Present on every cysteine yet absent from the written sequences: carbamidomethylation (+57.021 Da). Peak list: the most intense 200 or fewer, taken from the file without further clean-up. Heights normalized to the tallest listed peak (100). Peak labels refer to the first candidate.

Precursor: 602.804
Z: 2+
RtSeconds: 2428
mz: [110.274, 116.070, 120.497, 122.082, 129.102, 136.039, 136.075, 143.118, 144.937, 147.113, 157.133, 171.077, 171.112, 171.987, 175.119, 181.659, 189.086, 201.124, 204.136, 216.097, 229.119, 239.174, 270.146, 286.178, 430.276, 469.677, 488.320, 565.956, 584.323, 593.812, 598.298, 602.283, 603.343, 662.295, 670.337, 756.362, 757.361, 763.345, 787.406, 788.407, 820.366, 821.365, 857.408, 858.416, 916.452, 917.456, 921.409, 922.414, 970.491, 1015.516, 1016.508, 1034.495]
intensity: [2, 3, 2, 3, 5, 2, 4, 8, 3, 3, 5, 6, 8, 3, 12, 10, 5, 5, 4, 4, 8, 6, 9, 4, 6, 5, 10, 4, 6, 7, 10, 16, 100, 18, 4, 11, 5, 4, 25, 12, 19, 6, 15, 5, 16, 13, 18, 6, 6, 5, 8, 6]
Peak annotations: 175.119: y1 +R, 662.295: y5, 763.345: y6 +T, 820.366: y7 +G, 921.409: y8 +T, 1034.495: y9 +L, 171.112: b2 +VA, 787.406: b8, 916.452: b9 +E, 598.298: y5-64, 756.362: y7-64, 857.408: y8-64, 143.118: a2, 286.178: ALT internal, 757.361: y7-64 iso1, 788.407: b8 iso1, 821.365: y7 iso1, 858.416: y8-64 iso1, 917.456: b9 iso1, 922.414: y8 iso1
Sequences that fit:
1. VALTGTPM[+15.9949]ENR [99%]
Modified residues: oxidation on M8
Formula: C49H85N15O18S
Calculated mass: 1203.5918 Da
Backbone bonds with an ion: 8 of 10
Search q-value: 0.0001
Protein match: Probable helicase HelZ (helZ, I6YCF3)
Organism: Mycobacterium tuberculosis
Neutral mass: 1203.593 Da
Order not shown by the fragments: V1-A2, P7-M8

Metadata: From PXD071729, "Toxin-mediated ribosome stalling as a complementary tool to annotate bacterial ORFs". The origin of the sample is Mycobacterium tuberculosis H37Rv. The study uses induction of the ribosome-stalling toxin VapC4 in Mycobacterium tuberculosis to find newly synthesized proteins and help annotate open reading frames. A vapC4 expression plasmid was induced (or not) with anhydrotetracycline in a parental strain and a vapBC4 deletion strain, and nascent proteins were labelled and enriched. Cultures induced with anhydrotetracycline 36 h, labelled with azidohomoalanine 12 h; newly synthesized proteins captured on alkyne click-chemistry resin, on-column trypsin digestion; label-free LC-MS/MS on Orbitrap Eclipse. The peptides come from proteins digested with trypsin. These spectra were measured on Orbitrap Eclipse.